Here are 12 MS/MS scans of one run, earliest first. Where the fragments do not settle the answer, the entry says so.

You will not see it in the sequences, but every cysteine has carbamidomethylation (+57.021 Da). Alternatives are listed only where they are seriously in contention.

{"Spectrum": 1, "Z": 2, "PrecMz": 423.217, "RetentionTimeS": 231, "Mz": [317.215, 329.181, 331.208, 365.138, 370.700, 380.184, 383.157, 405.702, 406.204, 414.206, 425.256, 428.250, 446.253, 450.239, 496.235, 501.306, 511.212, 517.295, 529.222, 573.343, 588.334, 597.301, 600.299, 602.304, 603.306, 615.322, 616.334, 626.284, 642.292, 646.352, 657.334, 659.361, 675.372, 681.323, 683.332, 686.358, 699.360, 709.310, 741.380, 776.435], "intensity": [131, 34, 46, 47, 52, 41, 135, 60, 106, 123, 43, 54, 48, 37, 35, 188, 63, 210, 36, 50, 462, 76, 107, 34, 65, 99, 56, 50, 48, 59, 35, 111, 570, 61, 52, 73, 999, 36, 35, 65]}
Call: no peptide assigned

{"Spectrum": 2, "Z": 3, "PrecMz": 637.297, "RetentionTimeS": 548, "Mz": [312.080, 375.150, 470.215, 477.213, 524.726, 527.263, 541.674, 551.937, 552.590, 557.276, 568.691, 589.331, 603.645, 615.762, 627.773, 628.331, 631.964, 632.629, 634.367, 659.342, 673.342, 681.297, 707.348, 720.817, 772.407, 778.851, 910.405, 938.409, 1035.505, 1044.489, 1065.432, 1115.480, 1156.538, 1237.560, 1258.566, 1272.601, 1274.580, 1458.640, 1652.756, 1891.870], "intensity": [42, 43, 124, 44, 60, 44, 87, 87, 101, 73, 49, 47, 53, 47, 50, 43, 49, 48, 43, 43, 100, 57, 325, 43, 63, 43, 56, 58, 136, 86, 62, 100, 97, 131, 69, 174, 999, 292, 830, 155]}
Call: unassigned

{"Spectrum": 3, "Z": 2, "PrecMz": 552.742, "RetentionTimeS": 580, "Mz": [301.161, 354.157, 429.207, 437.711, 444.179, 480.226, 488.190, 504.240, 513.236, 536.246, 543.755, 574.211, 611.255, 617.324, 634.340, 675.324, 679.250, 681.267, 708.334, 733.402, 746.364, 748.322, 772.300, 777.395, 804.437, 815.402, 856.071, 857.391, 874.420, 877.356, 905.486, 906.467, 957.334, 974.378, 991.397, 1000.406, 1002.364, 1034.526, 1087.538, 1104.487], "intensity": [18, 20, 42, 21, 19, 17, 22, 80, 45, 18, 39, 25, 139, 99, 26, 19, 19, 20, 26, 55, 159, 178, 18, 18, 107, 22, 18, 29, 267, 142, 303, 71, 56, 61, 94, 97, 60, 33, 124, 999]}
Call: LNEHCFER
Confidence: 90%
Other possibilities: -
Stretches of unproven order: C5-R8
What each peak is: 611.255 is y4, 748.322 is y5, 877.356 is y6, 974.378 is y7-NH3, 991.397 is y7, 1104.487 is precursor

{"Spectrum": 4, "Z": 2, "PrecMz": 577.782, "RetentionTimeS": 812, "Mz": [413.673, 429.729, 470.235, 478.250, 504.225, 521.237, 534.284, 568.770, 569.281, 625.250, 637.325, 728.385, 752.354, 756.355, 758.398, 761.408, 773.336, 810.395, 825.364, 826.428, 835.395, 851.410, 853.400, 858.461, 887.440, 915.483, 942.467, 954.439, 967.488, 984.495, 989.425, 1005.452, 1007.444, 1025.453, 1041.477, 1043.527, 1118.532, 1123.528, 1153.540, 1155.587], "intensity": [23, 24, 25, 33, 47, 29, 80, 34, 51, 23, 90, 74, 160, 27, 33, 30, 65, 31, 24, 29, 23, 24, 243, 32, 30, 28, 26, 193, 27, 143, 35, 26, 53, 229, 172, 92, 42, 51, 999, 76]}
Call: LSTTDGSQAFK
Confidence: 95%
Other possibilities: -
Stretches of unproven order: G6-K11
What each peak is: 521.237 is y10++, 568.770 is precursor-H2O++, 569.281 is precursor-NH3++, 637.325 is y6, 752.354 is y7, 773.336 is b8-NH3, 835.395 is y8-H2O, 853.400 is y8, 954.439 is y9, 1041.477 is y10

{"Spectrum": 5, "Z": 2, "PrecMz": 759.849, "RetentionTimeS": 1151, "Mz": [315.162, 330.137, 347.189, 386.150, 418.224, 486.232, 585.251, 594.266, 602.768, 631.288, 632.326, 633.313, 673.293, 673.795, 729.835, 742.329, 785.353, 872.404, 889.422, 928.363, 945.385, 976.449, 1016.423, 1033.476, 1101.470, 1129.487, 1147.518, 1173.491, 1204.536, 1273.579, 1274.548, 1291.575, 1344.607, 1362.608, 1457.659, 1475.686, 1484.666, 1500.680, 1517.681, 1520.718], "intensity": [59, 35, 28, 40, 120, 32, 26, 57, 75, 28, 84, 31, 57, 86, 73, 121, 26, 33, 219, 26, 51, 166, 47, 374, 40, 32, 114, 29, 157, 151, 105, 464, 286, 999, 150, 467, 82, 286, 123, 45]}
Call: unidentified

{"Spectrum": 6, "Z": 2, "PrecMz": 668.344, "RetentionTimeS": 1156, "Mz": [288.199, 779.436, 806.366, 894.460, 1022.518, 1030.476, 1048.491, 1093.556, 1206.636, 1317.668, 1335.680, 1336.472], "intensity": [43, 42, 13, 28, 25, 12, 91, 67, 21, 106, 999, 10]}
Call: unassigned

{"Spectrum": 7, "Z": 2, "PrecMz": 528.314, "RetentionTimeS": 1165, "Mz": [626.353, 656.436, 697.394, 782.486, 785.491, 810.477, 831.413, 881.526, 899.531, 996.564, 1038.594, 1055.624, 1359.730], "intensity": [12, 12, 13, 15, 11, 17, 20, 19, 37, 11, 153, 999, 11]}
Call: RNELLALAR
Confidence: 90%
Other possibilities: -
Stretches of unproven order: none
What each peak is: 626.353 is b5, 656.436 is y6, 697.394 is b6, 782.486 is a7, 785.491 is y7, 810.477 is b7, 881.526 is b8, 899.531 is y8, 1055.624 is precursor

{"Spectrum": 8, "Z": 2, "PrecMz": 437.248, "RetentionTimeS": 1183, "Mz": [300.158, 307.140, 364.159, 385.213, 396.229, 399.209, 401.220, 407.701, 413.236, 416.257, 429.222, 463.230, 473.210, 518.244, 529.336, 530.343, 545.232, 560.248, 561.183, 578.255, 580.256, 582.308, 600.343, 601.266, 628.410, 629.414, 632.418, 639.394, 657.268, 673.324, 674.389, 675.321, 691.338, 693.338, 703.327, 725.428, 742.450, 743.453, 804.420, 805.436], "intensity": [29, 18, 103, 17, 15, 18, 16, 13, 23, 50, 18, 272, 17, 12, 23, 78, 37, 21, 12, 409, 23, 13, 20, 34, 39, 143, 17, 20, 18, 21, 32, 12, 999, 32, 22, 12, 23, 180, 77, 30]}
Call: MNVLLQR
Confidence: 75%
Other possibilities: something else [25%]
What each peak is: 416.257 is y3, 529.336 is y4, 628.410 is y5, 725.428 is y6-NH3, 742.450 is y6

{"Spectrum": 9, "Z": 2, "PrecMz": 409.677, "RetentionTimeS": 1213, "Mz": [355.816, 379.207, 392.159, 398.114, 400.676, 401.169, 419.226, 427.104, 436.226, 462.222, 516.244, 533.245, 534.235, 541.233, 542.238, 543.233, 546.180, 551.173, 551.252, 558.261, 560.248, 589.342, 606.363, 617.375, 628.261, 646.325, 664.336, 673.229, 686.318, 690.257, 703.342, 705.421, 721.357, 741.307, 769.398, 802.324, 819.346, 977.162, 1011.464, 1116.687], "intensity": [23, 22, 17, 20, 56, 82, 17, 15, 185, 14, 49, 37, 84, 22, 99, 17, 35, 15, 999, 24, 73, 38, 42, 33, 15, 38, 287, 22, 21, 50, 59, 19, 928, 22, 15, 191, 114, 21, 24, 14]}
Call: not identified

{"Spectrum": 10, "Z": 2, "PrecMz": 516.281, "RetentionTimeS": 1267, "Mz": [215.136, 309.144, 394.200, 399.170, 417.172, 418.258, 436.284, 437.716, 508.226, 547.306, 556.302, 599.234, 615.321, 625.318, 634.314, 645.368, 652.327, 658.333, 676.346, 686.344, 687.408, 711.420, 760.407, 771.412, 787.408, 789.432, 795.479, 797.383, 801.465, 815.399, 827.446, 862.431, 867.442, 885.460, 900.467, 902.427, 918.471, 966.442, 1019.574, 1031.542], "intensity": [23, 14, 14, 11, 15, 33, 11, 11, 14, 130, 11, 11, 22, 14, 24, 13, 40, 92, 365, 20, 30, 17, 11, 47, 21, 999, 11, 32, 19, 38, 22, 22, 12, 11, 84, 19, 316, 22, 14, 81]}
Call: LEIEEGTLK
Confidence: 98%
Other possibilities: -
Stretches of unproven order: G6-L8
What each peak is: 215.136 is a2, 418.258 is y4, 547.306 is y5, 658.333 is y6-H2O, 676.346 is y6, 771.412 is y7-H2O, 789.432 is y7, 867.442 is b8-H2O, 885.460 is b8, 900.467 is y8-H2O, 918.471 is y8

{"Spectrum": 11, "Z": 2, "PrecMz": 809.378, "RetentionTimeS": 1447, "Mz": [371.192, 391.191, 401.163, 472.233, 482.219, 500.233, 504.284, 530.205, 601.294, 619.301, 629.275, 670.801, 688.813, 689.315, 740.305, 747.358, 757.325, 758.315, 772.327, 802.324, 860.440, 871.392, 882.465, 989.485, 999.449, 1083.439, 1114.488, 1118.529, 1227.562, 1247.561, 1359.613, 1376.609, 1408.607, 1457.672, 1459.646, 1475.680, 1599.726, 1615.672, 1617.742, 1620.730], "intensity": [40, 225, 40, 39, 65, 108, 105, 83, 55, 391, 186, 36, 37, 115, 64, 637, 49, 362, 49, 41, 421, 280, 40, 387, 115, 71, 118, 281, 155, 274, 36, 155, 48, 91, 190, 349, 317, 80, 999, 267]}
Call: no confident match

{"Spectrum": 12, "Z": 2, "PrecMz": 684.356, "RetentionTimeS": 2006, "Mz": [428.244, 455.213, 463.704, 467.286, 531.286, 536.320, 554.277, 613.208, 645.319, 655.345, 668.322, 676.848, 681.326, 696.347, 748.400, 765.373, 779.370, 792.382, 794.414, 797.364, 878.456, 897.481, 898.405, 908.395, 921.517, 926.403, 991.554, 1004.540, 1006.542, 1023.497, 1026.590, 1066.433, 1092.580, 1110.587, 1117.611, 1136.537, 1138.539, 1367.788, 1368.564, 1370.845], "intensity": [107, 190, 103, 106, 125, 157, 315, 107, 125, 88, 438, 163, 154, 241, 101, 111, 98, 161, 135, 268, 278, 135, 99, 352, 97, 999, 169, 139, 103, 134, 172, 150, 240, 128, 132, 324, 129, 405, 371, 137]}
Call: SYILVFDPASQK
Confidence: 75%
Other possibilities: something else [25%]
What each peak is: 645.319 is y6, 792.382 is y7, 1004.540 is y9, 1006.542 is b9, 1117.611 is y10

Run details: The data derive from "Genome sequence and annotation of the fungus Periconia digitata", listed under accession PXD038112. Sample organism: Periconia digitata. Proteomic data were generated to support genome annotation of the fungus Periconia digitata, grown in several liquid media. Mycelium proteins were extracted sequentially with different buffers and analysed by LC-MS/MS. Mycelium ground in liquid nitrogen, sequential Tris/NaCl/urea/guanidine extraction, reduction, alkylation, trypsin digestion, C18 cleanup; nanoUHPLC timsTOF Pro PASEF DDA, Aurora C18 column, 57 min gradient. Experimental condition: strain: Y3 (CNCM I-4278); material: mycelium. The protein sample was treated with trypsin for digestion. For these measurements the instrument was timsTOF Pro.